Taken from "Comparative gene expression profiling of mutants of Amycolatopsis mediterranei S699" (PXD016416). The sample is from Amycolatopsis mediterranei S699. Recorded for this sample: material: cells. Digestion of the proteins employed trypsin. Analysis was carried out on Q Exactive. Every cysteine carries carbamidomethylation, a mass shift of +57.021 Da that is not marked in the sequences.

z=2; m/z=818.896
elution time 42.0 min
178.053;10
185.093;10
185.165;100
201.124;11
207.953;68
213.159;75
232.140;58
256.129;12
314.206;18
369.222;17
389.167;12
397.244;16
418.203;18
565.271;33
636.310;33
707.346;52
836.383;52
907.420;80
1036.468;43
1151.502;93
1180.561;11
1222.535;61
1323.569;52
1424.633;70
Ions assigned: a2 = 185.165; y11 = 1151.502; y9 = 907.420; b2 = 213.159; y14 = 1424.633; y12 = 1222.535; y2 = 232.140; y8 = 836.383; y13 = 1323.569; y7 = 707.346; y10 = 1036.468; y6 = 636.310; y5 = 565.271; y4 = 418.203; b3 = 314.206; b4-H2O = 397.244; TTAD internal = 389.167; VT internal = 201.124
Leading candidate: LVTTADEAEAAFADGR, probability 99%
Mods: none
Chemical formula: C69H109N19O27
Monoisotopic mass: 1635.7740 Da
Intensity explained: 87%
Backbone bonds with an ion: 12 of 15
Protein's organism: Amycolatopsis mediterranei
Measured neutral mass: 1635.777 Da
Order not shown by the fragments: L1-V2, A13-D14, G15-R16